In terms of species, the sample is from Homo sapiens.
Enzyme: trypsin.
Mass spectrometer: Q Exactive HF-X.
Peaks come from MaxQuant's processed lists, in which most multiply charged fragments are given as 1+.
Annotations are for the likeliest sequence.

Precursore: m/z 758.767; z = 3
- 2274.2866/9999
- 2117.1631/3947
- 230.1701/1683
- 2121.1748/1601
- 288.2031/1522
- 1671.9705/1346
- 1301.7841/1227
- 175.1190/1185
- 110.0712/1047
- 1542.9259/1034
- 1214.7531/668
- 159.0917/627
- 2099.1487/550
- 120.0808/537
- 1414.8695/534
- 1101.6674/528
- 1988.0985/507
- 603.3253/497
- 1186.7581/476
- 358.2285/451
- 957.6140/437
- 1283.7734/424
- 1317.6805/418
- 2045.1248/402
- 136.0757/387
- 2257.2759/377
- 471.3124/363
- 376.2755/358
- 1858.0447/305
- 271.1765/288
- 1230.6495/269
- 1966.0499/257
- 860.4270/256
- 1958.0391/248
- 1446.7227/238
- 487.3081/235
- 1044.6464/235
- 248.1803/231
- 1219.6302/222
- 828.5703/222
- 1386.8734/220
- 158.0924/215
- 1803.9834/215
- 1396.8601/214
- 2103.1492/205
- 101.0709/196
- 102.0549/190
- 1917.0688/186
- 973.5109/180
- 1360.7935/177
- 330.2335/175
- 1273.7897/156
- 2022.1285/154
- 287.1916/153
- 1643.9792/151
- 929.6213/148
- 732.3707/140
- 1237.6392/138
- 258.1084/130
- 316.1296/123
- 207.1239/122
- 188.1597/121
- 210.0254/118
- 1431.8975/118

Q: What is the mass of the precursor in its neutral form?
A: 2273.279 Da, i.e. (m/z − 1.00728) × 3.

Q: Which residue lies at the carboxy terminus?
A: Residue: arginine (R).

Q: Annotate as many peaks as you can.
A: 2274.2866 (precursor), 230.1701 (intact tag), 288.2031 (y2), 1671.9705 (b12), 1301.7841 (b9), 175.1190 (y1), 1542.9259 (b11), 1214.7531 (b8), 159.0917 (imm. W), 1414.8695 (b10), 1101.6674 (b7), 1988.0985 (y15), 603.3253 (y4), 1186.7581 (a8), 358.2285 (b2), 957.6140 (b5), 1283.7734 (b9-H2O), 1317.6805 (y11), 471.3124 (b3), 1858.0447 (b13), 271.1765 (y2-NH3), 1230.6495 (y10), 860.4270 (y6), 1446.7227 (y12), 1044.6464 (b6), 828.5703 (b4), 1386.8734 (a10), 158.0924 (y1-NH3), 1803.9834 (y13), 1396.8601 (b10-H2O), 101.0709 (imm. Q), 102.0549 (imm. E), 1917.0688 (y14), 973.5109 (y7), 330.2335 (a2), 1273.7897 (a9), 287.1916 (b1), 1643.9792 (a12), 929.6213 (a5), 732.3707 (y5)

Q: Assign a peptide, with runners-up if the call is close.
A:
1) [TMT6plex]-GALK[TMT6plex]ESGLSIQEWELR (0.99)